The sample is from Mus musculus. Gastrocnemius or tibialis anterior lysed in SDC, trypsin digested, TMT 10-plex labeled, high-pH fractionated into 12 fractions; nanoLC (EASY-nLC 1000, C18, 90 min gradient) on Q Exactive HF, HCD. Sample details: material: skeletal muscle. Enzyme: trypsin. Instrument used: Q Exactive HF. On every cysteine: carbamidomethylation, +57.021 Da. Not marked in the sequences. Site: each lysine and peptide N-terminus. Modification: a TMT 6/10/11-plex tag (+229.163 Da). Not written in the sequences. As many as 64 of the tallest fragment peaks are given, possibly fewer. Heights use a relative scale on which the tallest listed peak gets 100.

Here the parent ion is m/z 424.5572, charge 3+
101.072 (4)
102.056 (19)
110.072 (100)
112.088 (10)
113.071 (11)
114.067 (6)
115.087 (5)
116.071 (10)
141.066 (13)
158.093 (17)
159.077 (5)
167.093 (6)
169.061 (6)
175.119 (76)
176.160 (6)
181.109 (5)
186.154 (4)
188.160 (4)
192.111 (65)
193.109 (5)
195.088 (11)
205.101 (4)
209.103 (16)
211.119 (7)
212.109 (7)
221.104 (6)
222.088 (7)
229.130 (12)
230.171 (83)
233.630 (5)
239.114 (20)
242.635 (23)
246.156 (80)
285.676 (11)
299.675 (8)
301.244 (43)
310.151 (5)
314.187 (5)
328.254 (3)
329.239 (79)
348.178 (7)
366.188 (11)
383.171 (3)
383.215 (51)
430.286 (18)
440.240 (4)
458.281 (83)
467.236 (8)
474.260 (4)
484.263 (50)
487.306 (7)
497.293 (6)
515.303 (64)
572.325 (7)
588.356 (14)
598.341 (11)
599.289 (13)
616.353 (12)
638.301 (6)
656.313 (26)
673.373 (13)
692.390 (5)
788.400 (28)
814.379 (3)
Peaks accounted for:
imm. H: 110.072
b2: 458.281
tag ion: 230.171
y2: 246.156
b1: 329.239
y1: 175.119
y3^2: 192.111
b3: 515.303
y3: 383.215
y4: 484.263
a1: 301.244
b6: 788.400
y6: 656.313
y4^2: 242.635
internal TH: 239.114
imm. E: 102.056
a2: 430.286
y1-17: 158.093
internal HA: 209.103
a4: 588.356
y5: 599.289
b5: 673.373
internal GT-18: 141.066
b4: 616.353
y2-17: 229.130
b4-18: 598.341
y3-17: 366.188
imm. R-17: 112.088
y4-17: 467.236
a3: 487.306
internal TH-28: 211.119
b3-18: 497.293
internal TH-18: 221.104
y6-18: 638.301
internal THA: 310.151
y4-18^2: 233.630
internal GT: 159.077
internal HA-28: 181.109
y8: 814.379
Assignment: VEGTGDTHAR (99%)
Mods: only the fixed ones
Chemical formula: C49[13C]4H87N16[15N]O19
Theoretical neutral mass: 1270.6469 Da
Precursor error: +2.3 ppm
Protein match: Synemin (Synm, Q70IV5)
Species: Mus musculus
Order taken from the database: none